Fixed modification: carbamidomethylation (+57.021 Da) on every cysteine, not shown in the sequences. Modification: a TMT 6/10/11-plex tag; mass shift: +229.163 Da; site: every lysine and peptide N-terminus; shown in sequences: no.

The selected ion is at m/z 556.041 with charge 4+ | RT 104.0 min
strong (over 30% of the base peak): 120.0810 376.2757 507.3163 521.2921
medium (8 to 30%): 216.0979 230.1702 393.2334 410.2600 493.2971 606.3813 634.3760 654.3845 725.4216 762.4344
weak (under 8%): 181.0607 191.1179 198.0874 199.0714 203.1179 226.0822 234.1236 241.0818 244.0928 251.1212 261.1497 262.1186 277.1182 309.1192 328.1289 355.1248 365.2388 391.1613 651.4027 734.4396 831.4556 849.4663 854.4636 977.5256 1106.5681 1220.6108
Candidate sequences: {"YQLQSQENFEAFMK": "secure, 99%"}
Mods: only the fixed ones; Calculated mass: 2220.1291 Da; Explained intensity: 88%; Protein match: Fatty acid-binding protein, liver (FABP1, P07148); Location: 7-20; Species: Homo sapiens
Assigned peaks: y(1) = 376.2757, y(2) = 507.3163, y(3) = 654.3845, y(4) = 725.4216, y(5) = 854.4636, b(1) = 393.2334, b(2) = 521.2921, b(3) = 634.3760, b(4) = 762.4344, b(5) = 849.4663, b(6) = 977.5256, b(7) = 1106.5681, b(8) = 1220.6108, b(5)-H2O = 831.4556, a(1) = 365.2388, a(2) = 493.2971, a(3) = 606.3813, a(4) = 734.4396, int. QS-H2O = 198.0874, int. QS = 216.0979, int. EN-H2O = 226.0822, int. NF-CO = 234.1236, int. EN = 244.0928, int. NF = 262.1186, int. FE = 277.1182, int. ENF = 391.1613, imm F = 120.0810, intact tag = 230.1702

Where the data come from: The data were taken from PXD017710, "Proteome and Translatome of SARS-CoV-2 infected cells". Material from Homo sapiens was analysed. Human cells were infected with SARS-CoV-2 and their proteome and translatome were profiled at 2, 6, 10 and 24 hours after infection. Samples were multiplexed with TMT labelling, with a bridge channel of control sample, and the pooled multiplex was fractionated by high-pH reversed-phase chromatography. Sample conditions: run type: fraction series; material: cells; fraction: 5. Digestion: trypsin. Which instrument and fragmentation? Q Exactive HF and HCD.